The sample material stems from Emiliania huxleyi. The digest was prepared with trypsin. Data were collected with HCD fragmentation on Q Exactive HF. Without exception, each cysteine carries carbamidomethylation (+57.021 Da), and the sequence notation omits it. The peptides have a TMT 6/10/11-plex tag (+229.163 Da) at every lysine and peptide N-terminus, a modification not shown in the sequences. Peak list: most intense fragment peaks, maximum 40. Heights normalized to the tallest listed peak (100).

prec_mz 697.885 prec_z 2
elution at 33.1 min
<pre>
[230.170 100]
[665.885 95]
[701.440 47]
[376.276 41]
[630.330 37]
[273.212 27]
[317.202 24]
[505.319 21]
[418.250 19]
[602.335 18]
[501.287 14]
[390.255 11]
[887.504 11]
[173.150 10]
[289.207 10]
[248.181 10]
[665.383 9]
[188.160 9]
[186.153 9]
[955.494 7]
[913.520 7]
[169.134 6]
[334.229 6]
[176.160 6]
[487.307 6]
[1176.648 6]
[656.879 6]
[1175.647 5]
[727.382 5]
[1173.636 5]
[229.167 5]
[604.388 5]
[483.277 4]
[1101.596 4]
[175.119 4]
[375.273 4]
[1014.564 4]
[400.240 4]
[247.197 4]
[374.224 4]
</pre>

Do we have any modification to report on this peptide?
Yes, it is modified: oxidation on M3.

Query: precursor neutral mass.
1393.755 Da, i.e. (m/z − 1.00728) × 2.

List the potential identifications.
STM[+15.9949]EPVEK
Reliability: 0.99

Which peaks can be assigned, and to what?
376.276	y1
505.319	y2
604.388	y3
701.440	y4
317.202	b1
418.250	b2
487.307	y2-H2O
913.520	y6-CH4SO
1014.564	y7-CH4SO
400.240	b2-H2O
501.287	b3-CH4SO
630.330	b4-CH4SO
727.382	b5-CH4SO
955.494	b7-CH4SO
289.207	a1
390.255	a2
665.885	p-CH4SO^2
230.170	intact tag

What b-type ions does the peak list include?
b1 and b2.